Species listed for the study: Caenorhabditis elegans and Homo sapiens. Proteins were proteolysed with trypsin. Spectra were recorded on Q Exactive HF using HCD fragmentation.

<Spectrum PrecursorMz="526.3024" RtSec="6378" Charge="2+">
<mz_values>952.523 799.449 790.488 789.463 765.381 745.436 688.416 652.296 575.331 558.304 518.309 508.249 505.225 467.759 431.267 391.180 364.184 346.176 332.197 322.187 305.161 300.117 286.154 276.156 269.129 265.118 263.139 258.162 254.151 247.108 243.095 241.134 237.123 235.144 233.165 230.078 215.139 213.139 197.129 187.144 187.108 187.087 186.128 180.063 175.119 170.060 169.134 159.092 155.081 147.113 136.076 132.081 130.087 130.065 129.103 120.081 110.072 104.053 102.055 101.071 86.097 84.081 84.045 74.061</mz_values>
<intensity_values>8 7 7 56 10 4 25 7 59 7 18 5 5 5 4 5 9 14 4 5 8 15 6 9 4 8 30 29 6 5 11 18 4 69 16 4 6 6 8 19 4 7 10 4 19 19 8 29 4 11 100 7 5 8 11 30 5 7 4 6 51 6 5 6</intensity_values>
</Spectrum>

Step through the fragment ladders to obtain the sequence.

Precursor at m/z 526.3024 and 2+, hence neutral mass 1050.590 Da.

y ladder from the C-terminus, baseline water + proton = 19.018:
y1 175.119: +156.101 = R
y2 322.187: +147.068 = F
y4 518.309: +196.122 = a gap that may be P + V (this step gives no order)
y5 575.331: +57.022 = G
y6 688.416: +113.085 = L/I
y7 789.463: +101.047 = T
y8 952.523: +163.060 = Y
Going from the last y ion to the whole peptide (MH+): 99.07 = V

b ladder from the N-terminus, baseline proton = 1.007:
b2 263.139: +262.132 = a gap that may be V + Y (this step gives no order)
b3 364.184: +101.045 = T

What the steps support is VYTLG(196.122 Da)FR; they leave the rest open. Read L as L or I.

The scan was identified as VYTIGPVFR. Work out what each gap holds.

- PV: calculated 196.121, observed 196.122
Its calculated mass is 1050.586 Da, and the precursor gives 1050.590.

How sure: 99%
Marked peaks: T immonium = 74.061; L/I immonium = 86.097; F immonium = 120.081; Y immonium = 136.076; internal-GP = 155.081; internal-PV-CO = 169.134; y1 = 175.119; internal-TI-CO = 187.144; internal-PV = 197.129; internal-TI = 215.139; a2 = 235.144; internal-YT-CO = 237.123; internal-YT-H2O = 247.108; internal-GPV = 254.151; b2 = 263.139; internal-YT = 265.118; y2-NH3 = 305.161; y2 = 322.187; b3-H2O = 346.176; b3 = 364.184; y8-H2O++ = 467.759; y4 = 518.309; y5-NH3 = 558.304; y5 = 575.331; y6 = 688.416; y7 = 789.463; y8 = 952.523